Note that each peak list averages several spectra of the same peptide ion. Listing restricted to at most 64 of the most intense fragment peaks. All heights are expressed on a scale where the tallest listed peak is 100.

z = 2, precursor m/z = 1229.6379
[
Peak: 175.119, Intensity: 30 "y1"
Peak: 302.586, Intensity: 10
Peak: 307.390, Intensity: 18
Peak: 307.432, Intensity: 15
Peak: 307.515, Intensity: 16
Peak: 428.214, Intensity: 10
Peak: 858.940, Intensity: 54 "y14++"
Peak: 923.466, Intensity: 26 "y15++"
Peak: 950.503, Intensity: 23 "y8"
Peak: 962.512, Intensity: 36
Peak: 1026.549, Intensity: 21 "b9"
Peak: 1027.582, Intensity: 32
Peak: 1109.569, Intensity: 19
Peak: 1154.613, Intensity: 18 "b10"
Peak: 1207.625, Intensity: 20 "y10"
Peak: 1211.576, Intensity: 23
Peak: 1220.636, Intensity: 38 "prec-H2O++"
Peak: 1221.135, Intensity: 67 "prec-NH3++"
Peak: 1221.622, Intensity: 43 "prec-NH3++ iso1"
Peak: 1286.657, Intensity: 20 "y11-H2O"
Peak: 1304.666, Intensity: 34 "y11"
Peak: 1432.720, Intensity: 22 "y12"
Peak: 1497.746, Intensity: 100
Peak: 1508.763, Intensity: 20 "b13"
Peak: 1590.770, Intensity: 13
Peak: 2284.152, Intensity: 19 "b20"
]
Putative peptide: IVTGIEEQRQPQESAQQYVVR
Reliability: very likely
Not ruled out: none
Mods: none
Monoisotopic mass: 2457.2612 Da
Intensity explained: 61%
Source protein: dTTP/UTP pyrophosphatase (yhdE, P25536)
Organism: Escherichia coli
Order not fixed by the main ion series: I1-E6, Q8-R9, Q12-E13, S14-V20

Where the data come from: Derived from Escherichia coli. Fragmentation was carried out by HCD.